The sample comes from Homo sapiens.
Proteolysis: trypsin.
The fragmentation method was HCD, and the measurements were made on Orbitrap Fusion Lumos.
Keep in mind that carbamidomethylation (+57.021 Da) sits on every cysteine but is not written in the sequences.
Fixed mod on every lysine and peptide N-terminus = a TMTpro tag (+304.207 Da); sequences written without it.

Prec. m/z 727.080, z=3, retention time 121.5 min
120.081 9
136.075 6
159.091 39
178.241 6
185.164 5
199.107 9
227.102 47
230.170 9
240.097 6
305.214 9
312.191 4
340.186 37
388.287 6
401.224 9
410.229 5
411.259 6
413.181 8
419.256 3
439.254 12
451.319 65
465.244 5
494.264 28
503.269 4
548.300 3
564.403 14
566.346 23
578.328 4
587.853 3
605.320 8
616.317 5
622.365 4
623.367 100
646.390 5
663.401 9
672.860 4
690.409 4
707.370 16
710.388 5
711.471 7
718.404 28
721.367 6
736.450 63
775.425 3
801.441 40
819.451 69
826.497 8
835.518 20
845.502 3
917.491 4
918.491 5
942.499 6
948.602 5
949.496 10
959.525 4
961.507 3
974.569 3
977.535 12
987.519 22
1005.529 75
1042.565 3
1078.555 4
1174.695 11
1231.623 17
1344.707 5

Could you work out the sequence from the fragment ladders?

The precursor sits at m/z 727.080 with charge 3+, so the neutral mass is 2178.218 Da.

For the y series, read from the C-terminus and start from water plus a proton (19.018):
y1 451.319: +432.301 = K(+304.21)
y2 566.346: +115.027 = D
y3 623.367: +57.021 = G
y4 736.450: +113.083 = L/I
y5 835.518: +99.068 = V
y6 948.602: +113.084 = L/I
y8 1174.695: +226.093 = perhaps E + P (order unknown)
From the final y ion to the full peptide (MH+): 1004.53 = a gap, left open

b series, N-terminal end first, starting from the mass of a proton (1.007):
b1 419.256: +418.249 = N with the terminal +304.21
b2 548.300: +129.044 = E
b3 605.320: +57.020 = G
b4 718.404: +113.084 = L/I
b5 819.451: +101.047 = T
b6 1005.529: +186.078 = W
b8 1231.623: +226.094 = perhaps E + P (order unknown)
b9 1344.707: +113.084 = L/I

Putting the steps together: NEGLTW[226.094 Da]LVLGDK. This is not a full sequence. Read L as L or I.

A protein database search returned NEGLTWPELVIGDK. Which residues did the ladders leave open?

The gap of 226.094 is PE, calculated 226.095.
Whole peptide: calculated 2178.218 Da, measured 2178.218.

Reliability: firm
What each peak is: 451.319: y1 | 566.346: y2 | 623.367: y3 | 736.450: y4 | 835.518: y5 | 948.602: y6 | 1174.695: y8 | 587.853: y8²⁺ | 419.256: b1 | 548.300: b2 | 605.320: b3 | 718.404: b4 | 819.451: b5 | 1005.529: b6 | 1231.623: b8 | 1344.707: b9 | 801.441: b5-H2O | 987.519: b6-H2O | 690.409: a4 | 977.535: a6 | 199.107: internal PE-CO | 227.102: internal PE | 340.186: internal PEL | 413.181: internal WPE | 439.254: internal PELV | 159.091: immonium W | 305.214: cleaved tag